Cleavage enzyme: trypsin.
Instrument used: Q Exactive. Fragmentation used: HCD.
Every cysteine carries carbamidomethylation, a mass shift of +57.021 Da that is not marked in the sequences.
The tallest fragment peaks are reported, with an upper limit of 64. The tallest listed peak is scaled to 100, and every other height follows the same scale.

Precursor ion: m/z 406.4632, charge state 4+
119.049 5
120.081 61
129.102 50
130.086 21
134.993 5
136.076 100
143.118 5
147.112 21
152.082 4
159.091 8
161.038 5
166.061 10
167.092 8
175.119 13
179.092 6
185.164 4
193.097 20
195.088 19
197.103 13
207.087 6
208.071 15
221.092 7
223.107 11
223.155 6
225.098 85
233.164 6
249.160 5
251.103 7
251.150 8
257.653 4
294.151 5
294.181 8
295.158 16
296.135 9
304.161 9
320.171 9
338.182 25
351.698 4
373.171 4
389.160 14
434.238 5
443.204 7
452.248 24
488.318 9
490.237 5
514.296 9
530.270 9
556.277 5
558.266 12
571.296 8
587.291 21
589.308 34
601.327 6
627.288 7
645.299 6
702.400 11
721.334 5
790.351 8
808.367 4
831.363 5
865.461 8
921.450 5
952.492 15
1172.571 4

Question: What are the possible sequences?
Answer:
- ISHLGYSYIHGTFK [near certain, 99%]

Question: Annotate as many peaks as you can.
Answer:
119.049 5 ?
120.081 61 Imm-F
129.102 50 y1-H2O+
130.086 21 y1-NH3+
134.993 5 ?
136.076 100 Imm-Y
143.118 5 ?
147.112 21 y1+
152.082 4 ?
159.091 8 ?
161.038 5 ?
166.061 10 ?
167.092 8 internal HG-CO
175.119 13 ?
179.092 6 ?
185.164 4 ?
193.097 20 internal GY-CO
195.088 19 internal HG
197.103 13 internal SH-CO
207.087 6 internal SH-H2O
208.071 15 ?
221.092 7 internal GY
223.107 11 internal YS-CO
223.155 6 internal HL-CO
225.098 85 internal SH
233.164 6 ?
249.160 5 ?
251.103 7 internal YS
251.150 8 internal HL
257.653 4 ?
294.151 5 ?
294.181 8 y2+
295.158 16 y5++
296.135 9 internal HGT
304.161 9 ?
320.171 9 b3-H2O+
338.182 25 b3+
351.698 4 y6++
373.171 4 ?
389.160 14 ?
434.238 5 y4-H2O+
443.204 7 internal HGTF
452.248 24 y4+
488.318 9 ?
490.237 5 ?
514.296 9 ?
530.270 9 ?
556.277 5 ?
558.266 12 ?
571.296 8 y5-H2O+
587.291 21 ?
589.308 34 y5+
601.327 6 ?
627.288 7 ?
645.299 6 ?
702.400 11 y6+
721.334 5 ?
790.351 8 ?
808.367 4 ?
831.363 5 ?
865.461 8 y7+
921.450 5 b8+
952.492 15 y8+
1172.571 4 y10+

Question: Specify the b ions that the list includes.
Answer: b3 and b8.

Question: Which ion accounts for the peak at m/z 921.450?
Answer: The m/z 921.450 peak is b8+, meaning the first 8 residues (ISHLGYSY), charge 1+.